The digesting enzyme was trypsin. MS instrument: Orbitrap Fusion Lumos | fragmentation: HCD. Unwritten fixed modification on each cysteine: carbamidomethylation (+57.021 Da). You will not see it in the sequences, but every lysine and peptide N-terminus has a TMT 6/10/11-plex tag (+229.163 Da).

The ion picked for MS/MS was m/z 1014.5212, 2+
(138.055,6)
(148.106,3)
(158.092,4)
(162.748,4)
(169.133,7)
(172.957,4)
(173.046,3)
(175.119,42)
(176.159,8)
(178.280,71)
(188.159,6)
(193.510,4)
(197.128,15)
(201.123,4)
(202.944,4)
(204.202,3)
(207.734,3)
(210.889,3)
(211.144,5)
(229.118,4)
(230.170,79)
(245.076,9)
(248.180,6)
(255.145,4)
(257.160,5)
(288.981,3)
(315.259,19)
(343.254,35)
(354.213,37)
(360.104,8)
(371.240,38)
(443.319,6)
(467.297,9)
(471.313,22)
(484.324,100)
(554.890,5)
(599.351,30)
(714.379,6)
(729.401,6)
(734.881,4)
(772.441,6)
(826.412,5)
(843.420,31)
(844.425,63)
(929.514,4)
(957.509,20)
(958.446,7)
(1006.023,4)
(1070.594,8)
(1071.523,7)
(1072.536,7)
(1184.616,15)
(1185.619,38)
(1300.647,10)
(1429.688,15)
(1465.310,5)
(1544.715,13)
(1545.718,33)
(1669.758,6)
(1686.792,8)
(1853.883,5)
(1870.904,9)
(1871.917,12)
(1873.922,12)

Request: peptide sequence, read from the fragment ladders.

Converting the precursor at m/z 1014.5212 (2+) to neutral mass gives 2027.028 Da.

y ions, from the C-terminus, starting at water plus a proton (19.018):
y1 175.119: +156.101 = R
y3 371.240: +196.121 = maybe P + V; order not shown
y4 484.324: +113.084 = L/I
y5 599.351: +115.027 = D
y6 714.379: +115.028 = D
y7 843.420: +129.041 = E
y8 958.446: +115.026 = D
y9 1071.523: +113.077 = L/I
y10 1184.616: +113.093 = L/I
Subtracting the last y ion from MH+: 843.42 = an open gap

b series, N-terminal residue first, counted from a proton (1.007):
b1 343.254: +342.247 = L/I with the terminal +229.16
b2 471.313: +128.059 = Q
b4 729.401: +258.088 = possibly E + E
b5 844.425: +115.024 = D
b6 957.509: +113.084 = L/I
b7 1070.594: +113.085 = L/I
b8 1185.619: +115.025 = D
b10 1429.688: +244.069 = maybe D + E, or M(+15.99) + P; order not shown
b11 1544.715: +115.027 = D

The steps fix LQ<258.088>DLLDEDDL<196.121>R, where a mass stands for residues that they leave open. Mass does not tell L from I, so L stands for either.

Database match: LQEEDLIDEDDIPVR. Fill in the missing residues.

258.088 = EE (calculated 258.085)
196.121 = PV (calculated 196.121)
Whole peptide: calculated 2027.026 Da, measured 2027.028.

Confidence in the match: 99%
Fragment assignments:
ion	m/z
y1-17	158.092
internal-PV-28	169.133
y1	175.119
internal-PV	197.128
internal-DL-28	201.123
internal-IP	211.144
internal-DL	229.118
cleaved tag	230.170
internal-ED	245.076
y2-17	257.160
a1	315.259
b1	343.254
y3-17	354.213
internal-DED	360.104
y3	371.240
a2	443.319
y4-17	467.297
b2	471.313
y4	484.324
y5	599.351
y6	714.379
b4	729.401
b5-18	826.412
y7	843.420
b5	844.425
a6	929.514
b6	957.509
y8	958.446
b7	1070.594
y9	1071.523
y10	1184.616
b8	1185.619
b10	1429.688
b11	1544.715